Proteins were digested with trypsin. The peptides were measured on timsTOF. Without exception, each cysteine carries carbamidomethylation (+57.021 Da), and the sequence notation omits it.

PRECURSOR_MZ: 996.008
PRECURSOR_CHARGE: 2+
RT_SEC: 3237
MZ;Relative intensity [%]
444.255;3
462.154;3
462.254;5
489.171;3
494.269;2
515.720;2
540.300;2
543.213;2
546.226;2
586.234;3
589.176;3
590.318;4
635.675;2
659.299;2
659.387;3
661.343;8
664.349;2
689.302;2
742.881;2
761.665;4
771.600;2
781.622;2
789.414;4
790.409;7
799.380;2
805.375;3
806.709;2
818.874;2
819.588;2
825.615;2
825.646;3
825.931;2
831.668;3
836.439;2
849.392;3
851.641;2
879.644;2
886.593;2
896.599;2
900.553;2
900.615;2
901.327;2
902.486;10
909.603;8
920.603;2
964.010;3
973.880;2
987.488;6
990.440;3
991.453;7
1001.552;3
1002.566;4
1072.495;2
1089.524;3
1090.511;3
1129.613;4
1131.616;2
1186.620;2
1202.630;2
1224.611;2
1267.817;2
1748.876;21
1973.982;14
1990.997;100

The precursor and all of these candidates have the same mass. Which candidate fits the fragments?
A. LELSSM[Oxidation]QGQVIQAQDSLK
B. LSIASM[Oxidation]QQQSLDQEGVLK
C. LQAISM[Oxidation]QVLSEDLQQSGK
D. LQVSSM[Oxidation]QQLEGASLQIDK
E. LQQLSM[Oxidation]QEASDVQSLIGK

Answer: A
Matching the b and y ions to the spectrum gives 13 for A, 1 for B, 1 for C, 0 for D and 0 for E.

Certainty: confident, 99%
Labelled peaks: y4 (462.254) | y5 (590.318) | y6 (661.343) | y7 (789.414) | y8 (902.486) | y9 (1001.552) | y10 (1129.613) | y11 (1186.620) | y16 (1748.876) | b7 (805.375) | b9 (990.440) | b10 (1089.524) | b11 (1202.630) | b6-H2O (659.299) | b10-NH3 (1072.495) | p-CH4SO^2+ (964.010) | p-NH3^2+ (987.488) | p (1990.997)